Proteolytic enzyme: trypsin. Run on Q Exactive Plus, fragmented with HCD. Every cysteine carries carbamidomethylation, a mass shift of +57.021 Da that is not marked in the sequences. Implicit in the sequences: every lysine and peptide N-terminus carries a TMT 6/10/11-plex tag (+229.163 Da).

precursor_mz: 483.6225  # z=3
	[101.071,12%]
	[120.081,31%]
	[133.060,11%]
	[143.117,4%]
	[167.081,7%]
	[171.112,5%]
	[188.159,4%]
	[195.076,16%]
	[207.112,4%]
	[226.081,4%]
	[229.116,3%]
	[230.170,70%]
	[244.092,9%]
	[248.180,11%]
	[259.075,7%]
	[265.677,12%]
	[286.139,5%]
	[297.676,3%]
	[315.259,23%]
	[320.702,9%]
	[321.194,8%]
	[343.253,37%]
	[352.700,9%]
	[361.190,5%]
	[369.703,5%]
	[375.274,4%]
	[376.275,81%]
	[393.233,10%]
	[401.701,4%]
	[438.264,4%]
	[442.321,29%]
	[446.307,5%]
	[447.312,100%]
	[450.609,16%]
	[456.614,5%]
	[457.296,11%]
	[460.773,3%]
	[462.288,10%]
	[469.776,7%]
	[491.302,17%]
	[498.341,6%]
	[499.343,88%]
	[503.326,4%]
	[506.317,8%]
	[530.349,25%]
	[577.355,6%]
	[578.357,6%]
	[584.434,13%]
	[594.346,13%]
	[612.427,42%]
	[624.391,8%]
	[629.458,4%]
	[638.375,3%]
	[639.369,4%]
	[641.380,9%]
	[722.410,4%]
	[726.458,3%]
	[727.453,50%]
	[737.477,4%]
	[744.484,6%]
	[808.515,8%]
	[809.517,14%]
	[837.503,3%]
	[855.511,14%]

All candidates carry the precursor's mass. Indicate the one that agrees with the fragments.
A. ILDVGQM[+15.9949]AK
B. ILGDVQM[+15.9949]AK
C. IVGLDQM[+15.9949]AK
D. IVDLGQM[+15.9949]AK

C, IVGLDQM[+15.9949]AK.

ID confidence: 99%
Labelled peaks: y1 (376.275); y2 (447.312); y3 (594.346); y3++ (297.676); y4 (722.410); b1 (343.253); b2 (442.321); b3 (499.343); b4 (612.427); b5 (727.453); b6 (855.511); y3-CH4SO (530.349); y3-CH4SO++ (265.677); b6-H2O (837.503); a1 (315.259); a4 (584.434); prec-CH4SO+++ (462.288); GL-CO internal (143.117); GL internal (171.112); LD internal (229.116); DQ internal (244.092); GLD internal (286.139); immonium Q (101.071); cleaved tag (230.170)